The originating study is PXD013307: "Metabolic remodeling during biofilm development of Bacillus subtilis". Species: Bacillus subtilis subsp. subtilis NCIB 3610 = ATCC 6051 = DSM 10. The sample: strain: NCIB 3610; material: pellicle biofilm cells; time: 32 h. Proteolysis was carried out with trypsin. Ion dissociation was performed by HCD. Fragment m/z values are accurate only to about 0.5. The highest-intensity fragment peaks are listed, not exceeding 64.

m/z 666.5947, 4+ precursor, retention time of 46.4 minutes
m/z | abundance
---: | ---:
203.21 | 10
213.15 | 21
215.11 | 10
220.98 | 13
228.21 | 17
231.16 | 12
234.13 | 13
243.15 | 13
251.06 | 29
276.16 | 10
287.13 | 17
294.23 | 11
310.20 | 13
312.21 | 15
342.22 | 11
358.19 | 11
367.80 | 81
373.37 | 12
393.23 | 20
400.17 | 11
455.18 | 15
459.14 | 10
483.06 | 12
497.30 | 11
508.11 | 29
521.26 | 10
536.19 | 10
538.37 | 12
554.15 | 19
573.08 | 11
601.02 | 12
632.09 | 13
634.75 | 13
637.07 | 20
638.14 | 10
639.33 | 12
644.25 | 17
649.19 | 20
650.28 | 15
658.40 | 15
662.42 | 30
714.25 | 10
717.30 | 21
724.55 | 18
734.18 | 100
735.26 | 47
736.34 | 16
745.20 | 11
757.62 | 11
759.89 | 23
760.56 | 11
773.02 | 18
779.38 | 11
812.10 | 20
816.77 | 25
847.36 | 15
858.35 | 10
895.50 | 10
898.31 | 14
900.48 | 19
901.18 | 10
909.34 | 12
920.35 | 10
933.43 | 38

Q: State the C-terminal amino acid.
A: That is arginine (R).

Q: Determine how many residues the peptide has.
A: The peptide is 23 residues long.

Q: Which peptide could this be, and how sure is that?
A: ETVQGFKEILAGKYDHLPEDAFR (confidence 99%)

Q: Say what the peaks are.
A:
367.80  y6(2+)
393.23  y3
508.11  y4
644.25  b6-18 or b17(3+)
724.55  y12(2+)
734.18  y6
735.26  y6+i
759.89  y13(2+)
847.36  y7

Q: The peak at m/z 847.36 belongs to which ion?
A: For m/z 847.36, the assignment is y7: the last 7 residues (LPEDAFR), charge 1+.

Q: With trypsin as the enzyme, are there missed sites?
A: Cleavage was missed after K7 and K13, for a total of 2.

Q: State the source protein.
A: ATP synthase subunit beta (atpD, P37809), residues 432 to 454.